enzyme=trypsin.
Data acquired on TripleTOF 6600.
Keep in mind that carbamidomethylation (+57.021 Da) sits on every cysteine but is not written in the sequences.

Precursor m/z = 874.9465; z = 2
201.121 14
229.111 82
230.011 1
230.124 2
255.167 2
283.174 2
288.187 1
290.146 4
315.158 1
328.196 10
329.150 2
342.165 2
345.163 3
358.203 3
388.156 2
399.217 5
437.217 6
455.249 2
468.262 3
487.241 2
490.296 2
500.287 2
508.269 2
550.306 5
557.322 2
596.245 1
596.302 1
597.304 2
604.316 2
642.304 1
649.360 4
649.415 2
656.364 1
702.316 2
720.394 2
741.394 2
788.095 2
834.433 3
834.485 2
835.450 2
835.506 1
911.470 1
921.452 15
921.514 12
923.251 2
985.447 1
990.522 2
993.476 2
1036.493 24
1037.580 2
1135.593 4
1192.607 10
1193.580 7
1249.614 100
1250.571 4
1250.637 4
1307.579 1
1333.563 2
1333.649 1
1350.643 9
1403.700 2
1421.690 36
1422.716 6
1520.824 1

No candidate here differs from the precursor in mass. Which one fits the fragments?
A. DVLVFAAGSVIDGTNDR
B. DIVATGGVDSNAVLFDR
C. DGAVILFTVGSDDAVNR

B, peptide DIVATGGVDSNAVLFDR.

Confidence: 0.99
Fragment assignments: a2 = 201.121; b2 = 229.111; y2 = 290.146; b3 = 328.196; internal GGVD = 329.150; b4 = 399.217; y3 = 437.217; b5 = 500.287; y4 = 550.306; b7-H2O = 596.302; y5 = 649.360; y6 = 720.394; y7 = 834.433; y7 13C = 835.450; y8 = 921.452; y9 = 1036.493; y10 = 1135.593; y11 = 1192.607; y12 = 1249.614; y12 13C = 1250.637; y13-NH3 = 1333.649; y13 = 1350.643; y14-H2O = 1403.700; y14 = 1421.690; y14 13C = 1422.716; y15 = 1520.824